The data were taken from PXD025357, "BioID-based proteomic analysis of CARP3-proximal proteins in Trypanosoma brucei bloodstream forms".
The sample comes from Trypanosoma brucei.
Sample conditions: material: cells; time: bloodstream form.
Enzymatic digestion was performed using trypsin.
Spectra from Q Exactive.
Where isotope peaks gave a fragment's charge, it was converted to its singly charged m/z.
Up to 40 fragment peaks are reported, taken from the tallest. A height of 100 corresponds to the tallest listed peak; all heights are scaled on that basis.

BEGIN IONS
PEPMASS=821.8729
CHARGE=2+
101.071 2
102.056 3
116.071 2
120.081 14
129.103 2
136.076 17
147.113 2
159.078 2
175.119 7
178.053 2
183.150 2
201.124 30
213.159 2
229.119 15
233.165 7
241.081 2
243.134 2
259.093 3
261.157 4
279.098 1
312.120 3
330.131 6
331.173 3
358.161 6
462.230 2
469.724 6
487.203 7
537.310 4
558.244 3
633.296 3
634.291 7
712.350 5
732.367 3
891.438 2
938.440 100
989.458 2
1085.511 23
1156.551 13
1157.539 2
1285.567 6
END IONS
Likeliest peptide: DLEEAFPEC[Carbamidomethyl]TYLR
Probability: 99%
Chemical formula: C72H107N17O25S | Monoisotopic mass: 1641.7345 Da | Backbone bonds with an ion: 7 of 12 | Observed mass: 1641.731 Da | Order not shown by the fragments: D1-L2, P7-E8, C9-L12
Ions assigned: {"102.056": "immonium E", "120.081": "immonium F", "136.076": "immonium Y", "175.119": "y_1", "201.124": "a_2", "229.119": "b_2", "241.081": "internal EE-18", "243.134": "internal LE", "259.093": "internal EE", "312.120": "internal EEA-18", "330.131": "internal EEA", "358.161": "b_3", "469.724": "y_7^2", "487.203": "b_4", "558.244": "b_5", "634.291": "y_10-18^2", "712.350": "y_5", "938.440": "y_7", "1085.511": "y_8", "1156.551": "y_9", "1285.567": "y_10"}